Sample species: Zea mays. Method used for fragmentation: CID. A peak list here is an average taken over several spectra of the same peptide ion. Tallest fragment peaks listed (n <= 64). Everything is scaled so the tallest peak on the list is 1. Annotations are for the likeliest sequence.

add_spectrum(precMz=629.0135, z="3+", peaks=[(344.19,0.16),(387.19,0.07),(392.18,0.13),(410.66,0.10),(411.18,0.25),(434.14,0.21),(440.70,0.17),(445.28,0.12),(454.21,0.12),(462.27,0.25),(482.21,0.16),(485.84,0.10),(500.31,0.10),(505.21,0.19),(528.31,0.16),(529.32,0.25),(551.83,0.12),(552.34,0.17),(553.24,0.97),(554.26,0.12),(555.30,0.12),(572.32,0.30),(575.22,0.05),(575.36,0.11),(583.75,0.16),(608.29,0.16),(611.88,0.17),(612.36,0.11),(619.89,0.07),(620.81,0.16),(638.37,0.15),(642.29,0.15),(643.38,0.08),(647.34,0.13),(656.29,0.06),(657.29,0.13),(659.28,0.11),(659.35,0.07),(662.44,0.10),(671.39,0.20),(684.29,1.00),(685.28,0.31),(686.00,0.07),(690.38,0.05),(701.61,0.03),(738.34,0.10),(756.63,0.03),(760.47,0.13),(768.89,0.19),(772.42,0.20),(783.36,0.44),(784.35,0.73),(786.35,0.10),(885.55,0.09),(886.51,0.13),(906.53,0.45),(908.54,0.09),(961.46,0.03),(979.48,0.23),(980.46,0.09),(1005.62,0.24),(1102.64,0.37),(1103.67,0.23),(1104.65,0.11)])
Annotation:
b6 684.29
b5 553.24
y8 906.53
b7 783.36
y10 1102.64
y4 462.27
b3 411.18
y9 1005.62
b9 979.48
b14-H2O 2+ 768.89
b8 2+ 440.70
int PVFLA 528.31
b4 482.21
int PVF 344.19
b7 2+ 392.18
y10 2+ 551.83
a4 454.21
y8-NH3 2+ 445.28
y5 575.36
a6 656.29
b9-H2O 961.46
Peptide call: HLC(+57.02)AAMVPVFLALMLAK, 99%
PTMs: carbamidomethylation on C3; Calculated monoisotopic mass: 1884.0188 Da; Stretches of unproven order: H1-C3, F10-A12, M14-K17